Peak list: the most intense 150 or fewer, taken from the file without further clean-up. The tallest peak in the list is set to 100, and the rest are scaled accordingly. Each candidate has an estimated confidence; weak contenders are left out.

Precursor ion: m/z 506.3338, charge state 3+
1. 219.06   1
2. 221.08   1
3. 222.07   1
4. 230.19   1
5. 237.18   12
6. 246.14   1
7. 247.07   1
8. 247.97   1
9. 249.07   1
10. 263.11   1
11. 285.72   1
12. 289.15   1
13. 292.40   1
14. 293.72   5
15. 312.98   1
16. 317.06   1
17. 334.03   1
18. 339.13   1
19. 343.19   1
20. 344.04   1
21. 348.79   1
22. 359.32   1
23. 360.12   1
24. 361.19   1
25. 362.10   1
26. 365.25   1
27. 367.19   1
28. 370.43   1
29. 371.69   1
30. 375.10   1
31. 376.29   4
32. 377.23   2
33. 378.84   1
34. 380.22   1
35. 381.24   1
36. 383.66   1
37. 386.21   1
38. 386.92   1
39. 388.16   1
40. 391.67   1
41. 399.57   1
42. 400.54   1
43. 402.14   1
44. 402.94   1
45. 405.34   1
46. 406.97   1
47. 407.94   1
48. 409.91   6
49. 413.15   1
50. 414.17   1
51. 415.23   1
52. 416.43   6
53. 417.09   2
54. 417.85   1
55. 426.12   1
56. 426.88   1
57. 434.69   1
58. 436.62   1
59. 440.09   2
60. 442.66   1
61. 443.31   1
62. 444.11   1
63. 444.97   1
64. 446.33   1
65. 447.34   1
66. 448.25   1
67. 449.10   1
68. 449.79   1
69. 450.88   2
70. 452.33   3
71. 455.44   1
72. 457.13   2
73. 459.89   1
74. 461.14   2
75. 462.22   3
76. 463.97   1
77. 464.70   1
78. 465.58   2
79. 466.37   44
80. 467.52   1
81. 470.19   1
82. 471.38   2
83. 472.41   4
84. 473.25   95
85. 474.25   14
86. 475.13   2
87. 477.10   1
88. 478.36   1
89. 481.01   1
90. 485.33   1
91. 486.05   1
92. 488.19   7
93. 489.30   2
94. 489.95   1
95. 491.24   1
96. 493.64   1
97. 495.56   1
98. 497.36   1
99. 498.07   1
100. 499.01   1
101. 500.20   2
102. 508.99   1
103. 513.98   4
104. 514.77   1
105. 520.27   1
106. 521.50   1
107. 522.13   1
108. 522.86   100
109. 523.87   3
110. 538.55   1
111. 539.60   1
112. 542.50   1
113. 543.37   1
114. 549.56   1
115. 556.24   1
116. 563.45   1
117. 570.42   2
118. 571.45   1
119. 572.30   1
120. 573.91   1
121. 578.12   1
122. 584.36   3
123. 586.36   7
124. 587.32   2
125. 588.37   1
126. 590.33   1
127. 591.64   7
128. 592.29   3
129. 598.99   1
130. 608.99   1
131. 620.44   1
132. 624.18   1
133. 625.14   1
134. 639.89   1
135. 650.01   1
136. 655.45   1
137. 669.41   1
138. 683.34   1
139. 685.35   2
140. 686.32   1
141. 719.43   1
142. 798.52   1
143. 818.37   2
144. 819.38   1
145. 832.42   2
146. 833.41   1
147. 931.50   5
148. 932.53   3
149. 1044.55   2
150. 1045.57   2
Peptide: IK[+229.1629]VDFVIPK[+229.1629] (secure, 99%)
Mods: a TMT 6/10/11-plex tag on K2 and a TMT 6/10/11-plex tag on K9; Molecular formula: C68[13C]8H127N13[15N]2O16; Calculated mass: 1515.9794 Da; Precursor mass error: +0.1 ppm; Intensity explained: 63%; Backbone bonds with an ion: 4 of 8; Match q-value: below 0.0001; Observed mass: 1515.980 Da
Identified fragments: 376.29 y(1); 473.25 y(2); 237.18 y(2)++; 586.36 y(3); 293.72 y(3)++; 471.38 b(2); 931.50 b(6); 466.37 b(6)++; 1044.55 b(7); 522.86 b(7)++; 587.32 y(3) iso1; 932.53 b(6) iso1; 1045.57 b(7) iso1

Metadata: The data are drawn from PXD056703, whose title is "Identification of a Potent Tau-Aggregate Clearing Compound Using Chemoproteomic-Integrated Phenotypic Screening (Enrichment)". Sample organism: Homo sapiens. Experimental condition: strain: SH-SY5Y; material: cell lysate; extract: streptavidin enrichment of probe-labelled proteins. Digestion was done with trypsin. The instrument was Orbitrap Fusion Lumos, and the fragmentation method was CID. Expect fragment mass errors of up to 0.5 m/z.